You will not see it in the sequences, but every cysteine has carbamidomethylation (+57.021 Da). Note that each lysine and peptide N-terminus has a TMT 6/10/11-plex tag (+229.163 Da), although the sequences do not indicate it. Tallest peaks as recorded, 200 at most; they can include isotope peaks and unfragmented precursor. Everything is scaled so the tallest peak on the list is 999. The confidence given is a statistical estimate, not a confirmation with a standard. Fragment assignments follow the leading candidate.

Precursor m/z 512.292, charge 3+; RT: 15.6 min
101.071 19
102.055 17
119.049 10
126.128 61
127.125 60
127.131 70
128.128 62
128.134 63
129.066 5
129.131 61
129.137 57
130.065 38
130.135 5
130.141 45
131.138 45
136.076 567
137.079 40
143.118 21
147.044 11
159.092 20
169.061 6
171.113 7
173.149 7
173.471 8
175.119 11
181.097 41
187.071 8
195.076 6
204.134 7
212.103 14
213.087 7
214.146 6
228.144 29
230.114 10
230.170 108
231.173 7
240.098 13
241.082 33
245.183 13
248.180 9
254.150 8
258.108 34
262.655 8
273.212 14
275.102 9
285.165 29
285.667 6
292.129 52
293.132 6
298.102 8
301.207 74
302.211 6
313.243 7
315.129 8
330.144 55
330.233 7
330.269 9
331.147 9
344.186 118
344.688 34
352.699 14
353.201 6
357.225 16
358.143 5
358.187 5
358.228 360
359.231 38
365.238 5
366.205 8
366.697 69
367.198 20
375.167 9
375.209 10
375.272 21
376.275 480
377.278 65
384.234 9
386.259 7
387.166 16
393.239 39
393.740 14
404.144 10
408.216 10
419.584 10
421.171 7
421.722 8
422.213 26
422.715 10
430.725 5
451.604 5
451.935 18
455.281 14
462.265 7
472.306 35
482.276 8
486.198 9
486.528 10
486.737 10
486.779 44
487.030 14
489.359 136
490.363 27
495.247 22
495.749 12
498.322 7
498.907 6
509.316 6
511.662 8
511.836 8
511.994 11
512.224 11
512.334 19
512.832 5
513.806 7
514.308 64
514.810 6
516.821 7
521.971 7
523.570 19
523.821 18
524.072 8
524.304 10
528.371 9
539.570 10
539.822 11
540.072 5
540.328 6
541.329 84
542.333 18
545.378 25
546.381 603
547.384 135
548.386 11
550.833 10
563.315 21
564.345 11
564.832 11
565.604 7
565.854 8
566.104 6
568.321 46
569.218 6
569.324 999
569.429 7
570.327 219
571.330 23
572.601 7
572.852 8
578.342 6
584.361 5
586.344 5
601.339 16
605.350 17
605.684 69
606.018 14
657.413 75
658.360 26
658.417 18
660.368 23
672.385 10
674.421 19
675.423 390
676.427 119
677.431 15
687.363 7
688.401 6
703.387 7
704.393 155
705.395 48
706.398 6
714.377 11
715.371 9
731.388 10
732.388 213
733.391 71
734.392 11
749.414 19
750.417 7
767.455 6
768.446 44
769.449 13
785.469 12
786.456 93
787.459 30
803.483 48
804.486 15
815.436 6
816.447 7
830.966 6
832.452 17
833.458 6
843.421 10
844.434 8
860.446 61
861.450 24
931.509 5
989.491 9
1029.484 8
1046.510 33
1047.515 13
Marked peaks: 101.071 [immonium Q], 102.055 [immonium E], 126.128 [reporter ion], 127.125 [reporter ion], 127.131 [reporter ion], 128.128 [reporter ion], 128.134 [reporter ion], 129.131 [reporter ion], 129.137 [reporter ion], 130.135 [reporter ion], 130.141 [reporter ion], 131.138 [reporter ion], 136.076 [immonium Y], 137.079 [immonium Y iso1], 143.118 [internal GL-28], 169.061 [internal EG-18], 171.113 [internal GL], 187.071 [internal EG], 212.103 [internal PN], 230.114 [internal QE-28], 230.170 [tag ion], 231.173 [tag ion iso1], 240.098 [internal QE-18], 245.183 [y2^2+], 258.108 [internal QE], 273.212 [a1], 292.129 [internal YQ], 293.132 [internal YQ iso1], 301.207 [b1], 302.211 [b1 iso1], 315.129 [internal QEG], 330.233 [a2], 358.228 [b2], 359.231 [b2 iso1], 375.167 [internal PNY], 376.275 [y1], 377.278 [y1 iso1], 393.239 [y5-18^2+], 393.740 [y5-18^2+ iso1], 421.171 [internal YQE], 455.281 [b3], 489.359 [y2], 490.363 [y2 iso1], 528.371 [y3-18], 541.329 [a4], 542.333 [a4 iso1], 546.381 [y3], 547.384 [y3 iso1], 548.386 [y3 iso2], 569.324 [b4], 570.327 [b4 iso1], 571.330 [b4 iso2], 657.413 [y4-18], 658.417 [y4-18 iso1], 675.423 [y4], 676.427 [y4 iso1], 677.431 [y4 iso2], 704.393 [a5], 705.395 [a5 iso1], 706.398 [a5 iso2], 714.377 [b5-18], 732.388 [b5], 733.391 [b5 iso1], 734.392 [b5 iso2], 785.469 [y5-18], 786.456 [y5-17], 787.459 [y5-17 iso1], 803.483 [y5], 804.486 [y5 iso1], 832.452 [a6], 833.458 [a6 iso1], 843.421 [b6-17], 860.446 [b6], 861.450 [b6 iso1], 989.491 [b7], 1029.484 [b8-17], 1046.510 [b8], 1047.515 [b8 iso1]
Call: AGPNYQEGLK (99%)
Theoretical neutral mass: 1533.8557 Da | Matched intensity: 78% | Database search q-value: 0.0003 | Protein match: ATP citrate synthase (CTHT_0015970, G0S248) | Residues: 435-444 | Organism: Chaetomium thermophilum | Precursor neutral mass: 1533.854 Da

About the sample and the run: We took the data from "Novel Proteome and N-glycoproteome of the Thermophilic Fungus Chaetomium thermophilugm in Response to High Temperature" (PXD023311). Sample species: Thermochaetoides thermophila. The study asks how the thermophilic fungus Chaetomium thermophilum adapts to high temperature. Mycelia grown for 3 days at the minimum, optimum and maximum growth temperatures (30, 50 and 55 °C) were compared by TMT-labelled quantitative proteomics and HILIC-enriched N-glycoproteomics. Recorded for this sample: strain: CGMCC 3.17990; material: mycelium; medium: CCM medium; time: 3 days growth; temperature: 30, 50 and 55 °C mixed in one TMT set; fraction: 1. The peptides result from digestion with trypsin. Mass spectrometer Q Exactive Plus, fragmentation HCD.